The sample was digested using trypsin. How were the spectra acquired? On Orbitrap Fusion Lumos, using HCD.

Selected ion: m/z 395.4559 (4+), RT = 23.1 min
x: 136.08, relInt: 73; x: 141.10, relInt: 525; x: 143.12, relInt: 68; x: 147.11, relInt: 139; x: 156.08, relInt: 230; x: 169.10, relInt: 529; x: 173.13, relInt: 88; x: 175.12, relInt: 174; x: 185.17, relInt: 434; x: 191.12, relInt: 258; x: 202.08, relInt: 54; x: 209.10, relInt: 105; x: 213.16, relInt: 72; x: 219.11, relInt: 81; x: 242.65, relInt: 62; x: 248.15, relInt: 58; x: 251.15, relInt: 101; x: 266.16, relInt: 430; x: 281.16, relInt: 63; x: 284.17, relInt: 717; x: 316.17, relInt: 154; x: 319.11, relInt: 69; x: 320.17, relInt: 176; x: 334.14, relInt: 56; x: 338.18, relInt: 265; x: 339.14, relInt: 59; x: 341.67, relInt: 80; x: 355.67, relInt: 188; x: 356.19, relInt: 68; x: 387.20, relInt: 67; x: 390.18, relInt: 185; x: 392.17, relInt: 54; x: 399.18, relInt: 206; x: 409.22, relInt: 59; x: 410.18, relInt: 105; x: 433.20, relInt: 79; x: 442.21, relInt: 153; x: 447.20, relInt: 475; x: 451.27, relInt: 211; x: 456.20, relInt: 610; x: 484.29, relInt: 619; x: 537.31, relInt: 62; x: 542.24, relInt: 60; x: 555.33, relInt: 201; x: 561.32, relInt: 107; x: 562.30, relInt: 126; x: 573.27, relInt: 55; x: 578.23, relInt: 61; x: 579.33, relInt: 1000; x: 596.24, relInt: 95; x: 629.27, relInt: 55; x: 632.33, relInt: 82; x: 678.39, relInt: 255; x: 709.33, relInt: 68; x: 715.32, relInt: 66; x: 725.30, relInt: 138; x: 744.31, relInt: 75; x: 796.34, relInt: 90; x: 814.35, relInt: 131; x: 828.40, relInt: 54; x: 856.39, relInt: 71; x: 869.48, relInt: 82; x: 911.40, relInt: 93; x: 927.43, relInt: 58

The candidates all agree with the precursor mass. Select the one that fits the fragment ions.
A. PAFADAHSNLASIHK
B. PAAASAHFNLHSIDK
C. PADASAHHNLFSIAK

Best fit: A
The number of matched b and y ions is 15 for A, 2 for B and 3 for C.

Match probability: 0.99
What each peak is:
a2+: 141.10
y1+: 147.11
b2+: 169.10
AF-CO internal: 191.12
SN internal: 202.08
AH internal: 209.10
AF internal: 219.11
y4++: 242.65
IH internal: 251.15
y2-H2O+: 266.16
y2+: 284.17
b3+: 316.17
SIH-H2O internal: 320.17
FAD internal: 334.14
SIH internal: 338.18
HSN internal: 339.14
b7++: 355.67
b4+: 387.20
b8-H2O++: 390.18
b8++: 399.18
ASIH internal: 409.22
AHSN internal: 410.18
b9-H2O++: 447.20
b9++: 456.20
y4+: 484.29
y5-H2O+: 537.31
y5+: 555.33
b6+: 573.27
y12++: 632.33
y8+: 869.48
b9+: 911.40